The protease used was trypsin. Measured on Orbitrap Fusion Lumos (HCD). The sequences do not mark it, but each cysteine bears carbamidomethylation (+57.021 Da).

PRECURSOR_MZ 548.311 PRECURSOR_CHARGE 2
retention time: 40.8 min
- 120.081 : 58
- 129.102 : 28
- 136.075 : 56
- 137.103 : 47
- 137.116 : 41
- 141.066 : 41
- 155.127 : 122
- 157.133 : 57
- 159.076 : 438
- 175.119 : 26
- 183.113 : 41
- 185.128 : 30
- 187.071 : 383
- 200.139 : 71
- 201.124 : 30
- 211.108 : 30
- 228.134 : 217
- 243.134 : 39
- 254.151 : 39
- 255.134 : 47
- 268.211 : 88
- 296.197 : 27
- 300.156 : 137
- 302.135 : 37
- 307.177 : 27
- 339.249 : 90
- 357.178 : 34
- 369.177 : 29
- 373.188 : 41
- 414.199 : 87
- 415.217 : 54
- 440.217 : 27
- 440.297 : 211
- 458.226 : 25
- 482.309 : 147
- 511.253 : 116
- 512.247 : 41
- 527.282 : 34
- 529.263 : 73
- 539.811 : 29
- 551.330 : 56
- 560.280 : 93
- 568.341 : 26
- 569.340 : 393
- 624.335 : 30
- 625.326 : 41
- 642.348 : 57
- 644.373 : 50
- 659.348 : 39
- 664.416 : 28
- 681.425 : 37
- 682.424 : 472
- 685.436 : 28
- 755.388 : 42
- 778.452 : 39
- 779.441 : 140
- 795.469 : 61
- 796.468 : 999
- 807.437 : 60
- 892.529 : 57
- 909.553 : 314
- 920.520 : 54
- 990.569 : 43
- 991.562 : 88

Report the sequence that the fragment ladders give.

Neutral mass 1094.607 Da (precursor m/z 548.311, 2+).

y ions: C-terminus first, starting mass water plus a proton (19.018):
y1 155.127: +136.109 = K(+8.01)
y2 268.211: +113.084 = L/I
y3 339.249: +71.038 = A
y4 440.297: +101.048 = T
y5 569.340: +129.043 = E
y6 682.424: +113.084 = L/I
y7 796.468: +114.044 = N
y8 909.553: +113.085 = L/I
The whole peptide (MH+) lies 186.06 above the last y ion, matching a gap consistent with W, or A + D, or E + G

b series, N-terminal residue first, counted from a proton (1.007):
b? 187.071: +186.064 = a gap consistent with W, or A + D, or E + G
b? 300.156: +113.085 = L/I
b? 414.199: +114.043 = N
b? 527.282: +113.083 = L/I

These singly charged ions give only part of the sequence: <gap 186.064>LNLETALK[+8.0142]. L is written for L/I.

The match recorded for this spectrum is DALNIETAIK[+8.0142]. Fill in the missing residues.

The gap of 186.064 is DA, calculated 186.064.
The peptide's calculated mass is 1094.606 Da.

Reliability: 0.99
Peaks accounted for:
- y1, 155.13
- y2, 268.21
- y3, 339.25
- y4, 440.30
- y5, 569.34
- y6, 682.42
- y7, 796.47
- y8, 909.55
- b2, 187.07
- b3, 300.16
- b4, 414.20
- b5, 527.28
- y1-H2O, 137.12
- y5-H2O, 551.33
- y6-H2O, 664.42
- y7-H2O, 778.45
- y7-NH3, 779.44
- y8-NH3, 892.53
- a2, 159.08
- int. AL-CO, 157.13
- int. AL, 185.13
- int. LN-CO, 200.14
- int. LN, 228.13
- int. IE, 243.13
- int. ETA, 302.14
- int. NIE, 357.18
- int. IETA, 415.22
- int. NIET, 458.23